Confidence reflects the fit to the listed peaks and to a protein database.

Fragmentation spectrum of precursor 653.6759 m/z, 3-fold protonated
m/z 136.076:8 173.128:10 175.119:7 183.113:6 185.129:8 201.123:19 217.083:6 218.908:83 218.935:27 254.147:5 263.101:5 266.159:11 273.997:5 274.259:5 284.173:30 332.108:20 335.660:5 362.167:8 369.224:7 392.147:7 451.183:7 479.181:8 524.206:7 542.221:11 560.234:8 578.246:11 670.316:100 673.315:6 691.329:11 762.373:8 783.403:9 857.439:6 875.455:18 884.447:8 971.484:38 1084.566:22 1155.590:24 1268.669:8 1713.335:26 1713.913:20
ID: ISEDFVIALSTLPSSDHK [0.99]
Formula: C87H139N21O30; Precursor error: +3.2 ppm; Bond coverage: 9 of 17; From protein: Trans-1,2-dihydrobenzene-1,2-diol dehydrogenase (Dmel\CG3609, Q9VQB4); Location: 15-32; Observed mass: 1958.006 Da
Annotation:
| m/z | ion |
|---|---|
| 284.173 | y2 +HK |
| 670.316 | y6 |
| 335.660 | y6 2+ |
| 783.403 | y7 +L |
| 884.447 | y8 +T |
| 971.484 | y9 +S |
| 1084.566 | y10 +L |
| 1155.590 | y11 +A |
| 1268.669 | y12 +I |
| 201.123 | b2 +IS |
| 691.329 | b6 |
| 875.455 | b8 +IA |
| 266.159 | y2-H2O |
| 183.113 | b2-H2O |
| 673.315 | b6-H2O |
| 857.439 | b8-H2O |
| 173.128 | a2 |
| 185.129 | IA internal |
| 217.083 | SE internal |
| 263.101 | DF internal |
| 332.108 | SED internal |
| 392.147 | EDF internal |
| 479.181 | SEDF internal |
| 524.206 | PSSDH internal |

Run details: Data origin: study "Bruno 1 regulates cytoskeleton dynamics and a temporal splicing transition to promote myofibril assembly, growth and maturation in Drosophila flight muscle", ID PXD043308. Species of origin: Drosophila melanogaster. Dissected flight muscle (30 flies per sample) processed with iST kit (trypsin); peptides separated on 25 cm C18 nanoLC column, 100 min gradient; Q Exactive HF, data-dependent top-10 acquisition, label-free. Sample details: material: flight muscle. Proteolytic enzyme: trypsin. The peptide ions were fragmented by HCD; the mass spectrometer was Q Exactive HF.